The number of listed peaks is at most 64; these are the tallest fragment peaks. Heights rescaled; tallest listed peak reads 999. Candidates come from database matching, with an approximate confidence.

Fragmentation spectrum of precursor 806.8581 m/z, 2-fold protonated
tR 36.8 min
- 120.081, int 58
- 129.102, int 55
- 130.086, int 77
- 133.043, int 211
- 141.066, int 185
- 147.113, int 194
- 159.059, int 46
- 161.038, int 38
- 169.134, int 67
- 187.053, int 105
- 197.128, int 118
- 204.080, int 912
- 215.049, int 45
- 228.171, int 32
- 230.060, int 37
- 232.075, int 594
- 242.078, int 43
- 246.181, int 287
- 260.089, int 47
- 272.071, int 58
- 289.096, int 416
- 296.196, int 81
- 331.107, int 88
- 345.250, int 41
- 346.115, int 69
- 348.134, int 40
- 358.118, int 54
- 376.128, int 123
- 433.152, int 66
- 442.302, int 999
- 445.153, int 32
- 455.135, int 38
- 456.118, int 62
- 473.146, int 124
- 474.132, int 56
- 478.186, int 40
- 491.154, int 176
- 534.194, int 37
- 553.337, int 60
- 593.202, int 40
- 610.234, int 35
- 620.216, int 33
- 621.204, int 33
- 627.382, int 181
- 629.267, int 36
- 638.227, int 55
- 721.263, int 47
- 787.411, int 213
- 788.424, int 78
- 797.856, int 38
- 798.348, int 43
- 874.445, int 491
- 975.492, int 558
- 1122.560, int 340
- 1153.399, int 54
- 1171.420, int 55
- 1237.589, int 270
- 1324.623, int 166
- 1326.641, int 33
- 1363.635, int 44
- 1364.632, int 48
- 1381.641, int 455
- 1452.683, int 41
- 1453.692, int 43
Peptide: C[Carbamidomethyl]AGSDFTSC[Carbamidomethyl]GQPVVK, 0.99
Bond coverage: 13 of 14
Protein's organism: Dicentrarchus labrax
Precursor neutral mass: 1611.702 Da
Residues the ladder does not order: G10-Q11
Matched peaks:
m/z 147.113: y1
m/z 246.181: y2
m/z 345.250: y3
m/z 442.302: y4
m/z 627.382: y6
m/z 787.411: y7
m/z 874.445: y8
m/z 975.492: y9
m/z 1122.560: y10
m/z 1237.589: y11
m/z 1324.623: y12
m/z 1381.641: y13
m/z 1452.683: y14
m/z 232.075: b2
m/z 289.096: b3
m/z 376.128: b4
m/z 491.154: b5
m/z 638.227: b6
m/z 1171.420: b11
m/z 129.102: y1-H2O
m/z 130.086: y1-NH3
m/z 228.171: y2-H2O
m/z 553.337: y5-NH3
m/z 1363.635: y13-H2O
m/z 358.118: b4-H2O
m/z 473.146: b5-H2O
m/z 620.216: b6-H2O
m/z 721.263: b7-H2O
m/z 1153.399: b11-H2O
m/z 133.043: a1
m/z 204.080: a2
m/z 348.134: a4
m/z 797.856: prec-H2O++
m/z 798.348: prec-NH3++
m/z 169.134: int. PV-CO
m/z 197.128: int. PV
m/z 242.078: int. GSD-H2O
m/z 260.089: int. GSD
m/z 296.196: int. PVV
m/z 346.115: int. C[Carbamidomethyl]GQ
m/z 433.152: int. SC[Carbamidomethyl]GQ
m/z 120.081: Imm-F
m/z 1364.632: y13-H2O isotope
m/z 1453.692: y14 isotope

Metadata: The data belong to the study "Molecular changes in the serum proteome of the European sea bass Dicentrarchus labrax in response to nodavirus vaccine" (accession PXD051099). Taxon: Dicentrarchus labrax. Sample details: material: blood serum. The protease here was trypsin. Spectrometer: Orbitrap Exploris 480.